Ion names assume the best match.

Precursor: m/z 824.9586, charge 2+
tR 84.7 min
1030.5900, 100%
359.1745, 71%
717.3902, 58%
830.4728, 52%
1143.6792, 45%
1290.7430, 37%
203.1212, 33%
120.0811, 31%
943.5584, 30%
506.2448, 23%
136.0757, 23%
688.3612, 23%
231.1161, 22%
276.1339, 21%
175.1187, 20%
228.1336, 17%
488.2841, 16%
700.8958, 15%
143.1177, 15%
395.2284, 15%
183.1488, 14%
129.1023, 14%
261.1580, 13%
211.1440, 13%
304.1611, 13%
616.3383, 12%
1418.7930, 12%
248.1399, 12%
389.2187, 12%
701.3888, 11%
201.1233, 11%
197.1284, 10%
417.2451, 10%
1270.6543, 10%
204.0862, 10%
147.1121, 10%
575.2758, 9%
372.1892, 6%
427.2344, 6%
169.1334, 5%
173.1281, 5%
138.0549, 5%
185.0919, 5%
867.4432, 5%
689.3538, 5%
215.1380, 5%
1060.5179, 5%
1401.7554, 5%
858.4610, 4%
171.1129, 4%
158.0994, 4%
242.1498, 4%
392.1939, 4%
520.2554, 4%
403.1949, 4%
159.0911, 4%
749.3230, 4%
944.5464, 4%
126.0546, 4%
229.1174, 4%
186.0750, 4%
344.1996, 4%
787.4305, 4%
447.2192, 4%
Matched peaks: {"120.0811": "immonium F", "173.1281": "int. LS-28", "175.1187": "y1", "197.1284": "int. LT-18", "201.1233": "int. LS", "203.1212": "a2", "215.1380": "int. LT", "228.1336": "int. VQ", "231.1161": "b2", "248.1399": "int. QF-28", "261.1580": "int. FL", "276.1339": "int. QF", "304.1611": "y2", "359.1745": "b3", "389.2187": "int. QFL", "417.2451": "y3", "488.2841": "y4", "506.2448": "b4", "616.3383": "y5", "700.8958": "y12-18(2+)", "701.3888": "y12-17(2+)", "717.3902": "y6", "830.4728": "y7", "943.5584": "y8", "1030.5900": "y9", "1143.6792": "y10", "1290.7430": "y11", "1418.7930": "y12"}
Proposed sequence: MVQFLSLLTQAIER
Chance of being right: 99%
Chemical formula: C74H125N19O21S | Monoisotopic mass: 1647.9018 Da | Mass error: +0.5 ppm | Matched intensity: 73% | Bond coverage: 12 of 13 | Protein: Constitutive coactivator of PPAR-gamma-like protein 1 homolog (PSYICH_LOCUS257, A0A9P0G7I8) | Location: 81-94 | Taxon: Psylliodes chrysocephalus | Measured neutral mass: 1647.903 Da | Residues whose order the peaks leave open: M1-V2

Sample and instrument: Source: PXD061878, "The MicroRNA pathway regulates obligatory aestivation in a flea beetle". The biological source of the sample is Psylliodes chrysocephalus. Conditions of this sample: material: whole body, adult females (pool of 4). The protease here was trypsin. MS/MS on Q Exactive, fragmentation by HCD.